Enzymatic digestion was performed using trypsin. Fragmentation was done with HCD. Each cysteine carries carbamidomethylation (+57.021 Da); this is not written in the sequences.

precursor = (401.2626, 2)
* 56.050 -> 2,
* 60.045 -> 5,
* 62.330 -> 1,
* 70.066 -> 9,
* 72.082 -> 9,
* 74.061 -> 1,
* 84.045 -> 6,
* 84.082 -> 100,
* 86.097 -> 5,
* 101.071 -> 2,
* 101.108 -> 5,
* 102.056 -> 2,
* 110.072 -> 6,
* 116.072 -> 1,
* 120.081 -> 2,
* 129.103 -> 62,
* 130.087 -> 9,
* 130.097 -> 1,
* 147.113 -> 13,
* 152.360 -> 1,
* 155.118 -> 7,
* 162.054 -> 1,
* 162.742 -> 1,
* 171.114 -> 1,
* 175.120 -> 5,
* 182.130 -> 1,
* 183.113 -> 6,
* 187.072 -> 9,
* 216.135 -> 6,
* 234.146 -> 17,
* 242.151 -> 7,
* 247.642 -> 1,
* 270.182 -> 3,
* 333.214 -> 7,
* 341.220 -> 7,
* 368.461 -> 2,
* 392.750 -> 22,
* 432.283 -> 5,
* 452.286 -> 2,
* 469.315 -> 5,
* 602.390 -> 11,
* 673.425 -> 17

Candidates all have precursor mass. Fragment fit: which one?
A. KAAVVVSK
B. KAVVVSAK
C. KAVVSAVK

(A)
Count the b and y ions that match: 7 for A, 3 for B and 3 for C.

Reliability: 99%
Peak identities:
147.11,y1
234.15,y2
333.21,y3
432.28,y4
602.39,y6
673.43,y7
469.32,b5
129.10,y1-H2O
130.09,y1-NH3
216.14,y2-H2O
182.13,b2-H2O
183.11,b2-NH3
452.29,b5-NH3
101.11,a1
392.75,p-NH3++
242.15,AAV internal
270.18,AVV internal
341.22,AAVV internal
60.05,imm(S)
72.08,imm(V)
84.08,imm(K-NH3)